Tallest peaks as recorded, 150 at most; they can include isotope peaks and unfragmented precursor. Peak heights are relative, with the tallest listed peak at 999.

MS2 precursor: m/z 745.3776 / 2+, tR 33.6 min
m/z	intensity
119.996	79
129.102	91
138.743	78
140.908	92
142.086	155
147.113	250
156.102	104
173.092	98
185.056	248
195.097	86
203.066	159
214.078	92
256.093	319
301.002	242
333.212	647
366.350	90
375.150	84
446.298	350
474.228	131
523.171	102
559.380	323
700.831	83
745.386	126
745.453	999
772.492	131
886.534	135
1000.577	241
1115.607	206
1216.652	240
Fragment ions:
333.212 → y2
446.298 → y3
559.380 → y4
256.093 → b3-H2O
147.113 → y1
185.056 → b2-H2O
1000.577 → y8
1216.652 → y10
1115.607 → y9
203.066 → b2
886.534 → y7
772.492 → y6
173.092 → int AT
129.102 → y1-H2O
375.150 → b4
Proposed peptides: {"DSATDNNNVLIK(cm)K": 0.75}
Measured neutral mass: 1488.741 Da

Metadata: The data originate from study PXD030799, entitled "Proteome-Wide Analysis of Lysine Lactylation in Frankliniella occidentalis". Source species: Frankliniella sp. BIOUG14947-G11. Whole thrips ground in liquid nitrogen, urea lysis, TCA precipitation, trypsin digestion, anti-L-lactyllysine antibody immunoaffinity enrichment; nanoLC reversed-phase C18, 60 min gradient, Orbitrap data-dependent MS/MS (HCD). Digestion was done with trypsin. Tandem mass spectra were obtained on Q Exactive HF by means of HCD fragmentation.